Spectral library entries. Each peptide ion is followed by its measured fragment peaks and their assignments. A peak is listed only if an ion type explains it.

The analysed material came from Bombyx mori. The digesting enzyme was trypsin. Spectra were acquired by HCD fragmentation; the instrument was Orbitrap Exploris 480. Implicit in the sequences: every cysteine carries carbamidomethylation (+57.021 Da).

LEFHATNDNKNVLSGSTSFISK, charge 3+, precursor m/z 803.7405
186.12	232	NV-CO internal
214.12	126	NV internal
215.14	299	a2
216.14	133	y2-H2O
234.15	647	y2
243.13	430	b2
257.14	136	FH-CO internal
285.13	205	FH internal
347.23	235	y3
356.17	92	FHA internal
494.30	125	y4
499.27	192	a4
513.22	121	b9-NH3²⁺
527.26	258	b4
577.27	156	b10-NH3²⁺
581.33	120	y5
585.78	73	b10²⁺
598.30	296	b5
633.80	136	b11-H2O²⁺
634.29	265	b11-NH3²⁺
642.80	322	b11²⁺
681.33	75	b6-H2O
682.38	89	y6
683.83	136	b12-NH3²⁺
692.34	197	b12²⁺
699.35	155	b6
769.41	113	y7
813.39	90	b7
826.43	378	y8
895.45	85	y9-H2O
906.46	131	y17²⁺
913.47	999	y9
928.42	302	b8
941.98	101	y18²⁺
1008.55	68	y10-H2O
1025.44	95	b9-NH3
1026.55	813	y10
1042.46	268	b9
1125.62	301	y11
1170.56	105	b10
1239.66	246	y12
Confidence: 99%

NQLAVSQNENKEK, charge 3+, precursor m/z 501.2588
215.12	200	a2
226.08	619	b2-NH3
243.11	869	b2
258.15	223	y2-H2O
445.22	141	y7²⁺
488.74	999	y8²⁺
518.29	211	y4
538.27	325	y9²⁺
573.79	301	y10²⁺
630.33	209	y11²⁺
647.34	179	y5
744.35	182	y6-NH3
761.38	573	y6
872.42	163	y7-NH3
889.42	153	y7
976.47	938	y8
Confidence: 99%

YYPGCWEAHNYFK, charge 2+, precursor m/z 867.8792
294.18	335	y2
299.14	999	a2
315.11	399	PGC internal
327.14	172	b2
571.29	203	y4
656.28	196	y10²⁺
704.81	629	y11²⁺
705.31	644	y11²⁺+i
708.35	301	y5
779.39	339	y6
908.43	210	y7
1094.51	272	y8
1311.57	263	y10
1408.61	405	y11
Confidence: 90%

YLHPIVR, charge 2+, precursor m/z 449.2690
110.07	999	immonium H
112.09	41	immonium R-NH3
136.08	647	immonium Y
158.09	80	y1-NH3
175.12	274	y1
183.15	33	PI-CO internal
211.15	49	PI internal
235.12	38	HP internal
242.67	76	y4²⁺
249.16	195	a2
251.15	91	LH internal
257.16	44	y2-NH3
311.20	226	y5²⁺
387.27	40	y3
396.20	63	b3-H2O
414.22	132	b3
467.30	62	y4-NH3
484.32	920	y4
621.38	239	y5
Confidence: 85%